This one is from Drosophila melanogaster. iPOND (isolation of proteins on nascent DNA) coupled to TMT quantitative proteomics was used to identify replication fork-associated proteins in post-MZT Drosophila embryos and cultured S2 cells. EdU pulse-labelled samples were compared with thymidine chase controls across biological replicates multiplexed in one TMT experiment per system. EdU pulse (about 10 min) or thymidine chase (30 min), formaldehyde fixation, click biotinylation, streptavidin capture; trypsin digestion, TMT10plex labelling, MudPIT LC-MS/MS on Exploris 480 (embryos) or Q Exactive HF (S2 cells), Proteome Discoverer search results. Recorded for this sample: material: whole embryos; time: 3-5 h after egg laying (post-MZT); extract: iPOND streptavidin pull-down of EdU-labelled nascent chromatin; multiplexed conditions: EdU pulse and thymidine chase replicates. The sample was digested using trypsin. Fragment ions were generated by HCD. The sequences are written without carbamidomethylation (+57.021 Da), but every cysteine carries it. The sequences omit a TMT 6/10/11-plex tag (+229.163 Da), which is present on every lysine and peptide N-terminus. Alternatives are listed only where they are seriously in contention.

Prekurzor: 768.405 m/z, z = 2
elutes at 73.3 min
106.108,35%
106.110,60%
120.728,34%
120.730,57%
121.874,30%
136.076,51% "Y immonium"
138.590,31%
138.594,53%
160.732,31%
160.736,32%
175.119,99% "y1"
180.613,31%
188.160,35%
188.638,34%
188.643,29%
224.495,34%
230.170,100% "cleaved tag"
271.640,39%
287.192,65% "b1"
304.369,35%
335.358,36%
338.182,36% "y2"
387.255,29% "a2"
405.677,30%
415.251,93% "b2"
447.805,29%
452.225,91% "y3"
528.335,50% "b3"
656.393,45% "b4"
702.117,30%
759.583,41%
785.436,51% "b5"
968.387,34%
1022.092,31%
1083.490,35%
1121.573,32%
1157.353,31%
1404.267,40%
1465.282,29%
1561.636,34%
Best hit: GQLQEALDNYR (0.99)
Chemical formula: C63[13C]4H107N18[15N]O22; Bond coverage: 8 of 10; Organism: Drosophila melanogaster; Precursor neutral mass: 1534.795 Da; Order not shown by the fragments: A6-D8